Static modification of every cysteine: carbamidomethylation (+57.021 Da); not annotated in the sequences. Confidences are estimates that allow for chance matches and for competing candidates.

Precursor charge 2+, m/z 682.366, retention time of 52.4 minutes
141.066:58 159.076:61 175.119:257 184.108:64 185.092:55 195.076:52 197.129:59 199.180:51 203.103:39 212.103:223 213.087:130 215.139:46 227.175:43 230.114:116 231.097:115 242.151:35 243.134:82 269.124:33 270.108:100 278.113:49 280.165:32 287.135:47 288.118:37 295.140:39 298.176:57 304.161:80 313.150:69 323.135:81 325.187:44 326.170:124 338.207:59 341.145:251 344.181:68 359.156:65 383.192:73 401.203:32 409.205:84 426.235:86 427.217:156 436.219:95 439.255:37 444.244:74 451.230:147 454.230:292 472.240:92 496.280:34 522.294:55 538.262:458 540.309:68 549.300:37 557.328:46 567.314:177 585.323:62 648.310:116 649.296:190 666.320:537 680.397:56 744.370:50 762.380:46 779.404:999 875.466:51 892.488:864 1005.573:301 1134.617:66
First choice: AGTELLLQSFER
Match confidence: confident, 99%
Mods: none
Molecular formula: C60H98N16O20
Theoretical neutral mass: 1362.7143 Da
Intensity explained: 82%
Backbone bonds with an ion: 9 of 11
Source protein: Protein-lysine N-methyltransferase EEF2KMT (EEF2KMT, Q96G04)
Protein's organism: Homo sapiens
Neutral mass: 1362.717 Da
Marked peaks:
| m/z | ion |
|---|---|
| 175.119 | y1 |
| 304.161 | y2 |
| 451.230 | y3 |
| 538.262 | y4 |
| 666.320 | y5 |
| 779.404 | y6 |
| 892.488 | y7 |
| 1005.573 | y8 |
| 1134.617 | y9 |
| 230.114 | b3 |
| 359.156 | b4 |
| 472.240 | b5 |
| 585.323 | b6 |
| 287.135 | y2-NH3 |
| 648.310 | y5-H2O |
| 649.296 | y5-NH3 |
| 762.380 | y6-NH3 |
| 875.466 | y7-NH3 |
| 212.103 | b3-H2O |
| 341.145 | b4-H2O |
| 454.230 | b5-H2O |
| 567.314 | b6-H2O |
| 680.397 | b7-H2O |
| 444.244 | a5 |
| 557.328 | a6 |
| 141.066 | internal-GT-H2O |
| 159.076 | internal-GT |
| 199.180 | internal-LL-CO |
| 203.103 | internal-TE-CO |
| 213.087 | internal-TE-H2O |
| 215.139 | internal-EL-CO |
| 227.175 | internal-LL |
| 231.097 | internal-TE |
| 242.151 | internal-LQ |
| 243.134 | internal-EL |
| 270.108 | internal-GTE-H2O |
| 288.118 | internal-GTE |
| 326.170 | internal-TEL-H2O |
| 344.181 | internal-TEL |
| 401.203 | internal-GTEL |

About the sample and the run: Source organism: Homo sapiens. Method used for fragmentation: HCD.